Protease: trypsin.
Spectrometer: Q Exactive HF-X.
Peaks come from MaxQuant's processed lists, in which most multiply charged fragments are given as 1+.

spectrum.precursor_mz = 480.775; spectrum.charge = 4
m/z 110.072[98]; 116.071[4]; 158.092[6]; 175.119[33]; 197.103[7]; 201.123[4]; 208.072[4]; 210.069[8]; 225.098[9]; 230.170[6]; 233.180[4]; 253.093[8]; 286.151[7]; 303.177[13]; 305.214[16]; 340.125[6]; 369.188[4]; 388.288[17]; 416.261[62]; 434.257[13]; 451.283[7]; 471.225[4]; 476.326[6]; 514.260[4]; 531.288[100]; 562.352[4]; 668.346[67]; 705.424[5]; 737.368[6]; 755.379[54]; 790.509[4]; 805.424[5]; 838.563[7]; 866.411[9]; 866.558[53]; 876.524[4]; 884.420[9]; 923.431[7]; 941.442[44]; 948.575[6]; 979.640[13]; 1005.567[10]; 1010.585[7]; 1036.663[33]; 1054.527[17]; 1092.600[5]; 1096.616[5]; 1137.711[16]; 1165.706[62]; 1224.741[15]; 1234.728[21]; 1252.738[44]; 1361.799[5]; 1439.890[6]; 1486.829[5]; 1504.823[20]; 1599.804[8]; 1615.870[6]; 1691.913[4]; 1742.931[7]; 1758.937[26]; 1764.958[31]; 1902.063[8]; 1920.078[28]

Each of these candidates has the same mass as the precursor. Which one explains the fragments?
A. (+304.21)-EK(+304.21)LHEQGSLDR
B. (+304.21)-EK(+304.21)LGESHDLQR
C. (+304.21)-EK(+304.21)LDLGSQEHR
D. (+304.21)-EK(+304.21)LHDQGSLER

Answer: B
Matching the b and y ions to the spectrum gives 8 for A, 18 for B, 8 for C and 8 for D.

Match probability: 0.99
Marked peaks:
m/z 110.072: H immonium
m/z 158.092: y(1)-17
m/z 175.119: y(1)
m/z 197.103: int(SH-28)
m/z 225.098: int(SH)
m/z 253.093: int(HD)
m/z 286.151: y(2)-17
m/z 303.177: y(2)
m/z 305.214: intact tag
m/z 340.125: int(SHD)
m/z 369.188: y(6)-18(2+)
m/z 416.261: y(3)
m/z 434.257: b(1)
m/z 471.225: y(8)(2+)
m/z 514.260: y(4)-17
m/z 531.288: y(4)
m/z 668.346: y(5)
m/z 737.368: y(6)-18
m/z 755.379: y(6)
m/z 838.563: a(2)
m/z 866.411: y(7)-18
m/z 866.558: b(2)
m/z 884.420: y(7)
m/z 923.431: y(8)-18
m/z 941.442: y(8)
m/z 979.640: b(3)
m/z 1036.663: b(4)
m/z 1054.527: y(9)
m/z 1137.711: a(5)
m/z 1165.706: b(5)
m/z 1224.741: a(6)
m/z 1234.728: b(6)-18
m/z 1252.738: b(6)
m/z 1486.829: y(10)
m/z 1504.823: b(8)
m/z 1920.078: prec